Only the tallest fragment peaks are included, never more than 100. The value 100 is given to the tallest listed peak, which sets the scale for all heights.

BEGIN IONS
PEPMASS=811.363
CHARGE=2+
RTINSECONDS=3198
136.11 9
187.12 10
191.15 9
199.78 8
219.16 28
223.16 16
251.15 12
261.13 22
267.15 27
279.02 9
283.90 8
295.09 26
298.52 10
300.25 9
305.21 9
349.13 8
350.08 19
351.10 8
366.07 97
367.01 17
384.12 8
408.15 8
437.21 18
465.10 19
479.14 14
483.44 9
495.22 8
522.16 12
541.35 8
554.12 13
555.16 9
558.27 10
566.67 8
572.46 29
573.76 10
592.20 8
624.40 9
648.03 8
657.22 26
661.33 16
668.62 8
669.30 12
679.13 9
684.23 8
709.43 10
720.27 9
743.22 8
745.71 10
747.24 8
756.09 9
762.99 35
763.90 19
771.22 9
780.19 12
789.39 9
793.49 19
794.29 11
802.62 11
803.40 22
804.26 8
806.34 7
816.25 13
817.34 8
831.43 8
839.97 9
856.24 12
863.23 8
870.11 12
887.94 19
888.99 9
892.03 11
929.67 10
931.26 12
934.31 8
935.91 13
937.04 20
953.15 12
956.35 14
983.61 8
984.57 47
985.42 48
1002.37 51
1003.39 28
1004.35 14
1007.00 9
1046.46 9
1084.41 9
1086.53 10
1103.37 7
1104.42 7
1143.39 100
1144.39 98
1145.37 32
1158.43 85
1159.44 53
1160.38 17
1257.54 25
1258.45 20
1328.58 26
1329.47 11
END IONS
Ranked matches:
- FAMEPDDFDANALR[Label:13C(6)15N(4)]: good, 90%
Chemical formula: C64[13C]6H102N14[15N]4O24S
Calculated mass: 1620.7118 Da
Fragment matches:
ion	m/z
a2	191.15
b2	219.16
b3	350.08
b4	479.14
y4	483.44
b5-H2O	558.27
y10++	572.46
y6	669.30
precursor-H2O++	802.62
b7	806.34
y7	816.25
y7 isotope	817.34
y8	931.26
y9	1046.46
y10	1143.39

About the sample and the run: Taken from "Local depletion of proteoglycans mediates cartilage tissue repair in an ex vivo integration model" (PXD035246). The sample is from Sus scrofa domesticus. Recorded for this sample: material: articular cartilage explant; medium: SILAC DMEM with 10% dialyzed FBS, heavy arginine and lysine. Digest: trypsin. The spectra come from Orbitrap Fusion Lumos, and fragmentation was by HCD. MS2 resolution: low (0.5 m/z tolerance).